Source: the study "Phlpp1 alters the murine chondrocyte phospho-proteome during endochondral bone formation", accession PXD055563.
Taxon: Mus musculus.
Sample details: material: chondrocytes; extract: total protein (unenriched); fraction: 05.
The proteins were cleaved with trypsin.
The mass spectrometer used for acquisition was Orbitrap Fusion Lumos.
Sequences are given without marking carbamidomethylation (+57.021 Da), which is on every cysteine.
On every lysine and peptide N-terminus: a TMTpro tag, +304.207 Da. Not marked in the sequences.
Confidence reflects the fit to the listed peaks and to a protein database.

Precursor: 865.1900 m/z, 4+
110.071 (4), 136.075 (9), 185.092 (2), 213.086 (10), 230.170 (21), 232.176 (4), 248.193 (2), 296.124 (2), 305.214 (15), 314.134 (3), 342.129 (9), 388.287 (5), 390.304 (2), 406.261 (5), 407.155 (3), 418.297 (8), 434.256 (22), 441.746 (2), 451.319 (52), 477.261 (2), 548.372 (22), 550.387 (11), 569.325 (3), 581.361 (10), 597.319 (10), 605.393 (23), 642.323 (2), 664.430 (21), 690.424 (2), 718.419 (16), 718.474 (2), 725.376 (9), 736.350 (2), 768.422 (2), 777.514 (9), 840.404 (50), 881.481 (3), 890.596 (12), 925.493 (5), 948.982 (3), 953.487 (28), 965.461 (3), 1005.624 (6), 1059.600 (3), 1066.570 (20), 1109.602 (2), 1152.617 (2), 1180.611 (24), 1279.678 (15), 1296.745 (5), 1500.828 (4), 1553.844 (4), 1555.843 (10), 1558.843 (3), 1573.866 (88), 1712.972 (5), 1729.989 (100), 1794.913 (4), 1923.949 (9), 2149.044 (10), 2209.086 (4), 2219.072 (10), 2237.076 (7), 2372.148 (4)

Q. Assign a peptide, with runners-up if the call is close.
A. LYHYVEWRPMNEPESYPDEIGPK (confident, 99%)

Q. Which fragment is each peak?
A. Imm-H = 110.071, Imm-Y = 136.075, internal-PES-H2O = 296.124, cleaved tag = 305.214, internal-PES = 314.134, internal-PDE = 342.129, a1+ = 390.304, b1+ = 418.297, y1+ = 451.319, y2+ = 548.372, b2+ = 581.361, y3+ = 605.393, a3+ = 690.424, b3+ = 718.419, y4+ = 718.474, b4+ = 881.481, y7+ = 1059.600, b6+ = 1109.602, b14+ = 2149.044

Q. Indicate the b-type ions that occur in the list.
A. b1, b2, b3, b4, b6 and b14.

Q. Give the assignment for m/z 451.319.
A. m/z 451.319 is identified as y1+, representing the last residue (K), charge 1+.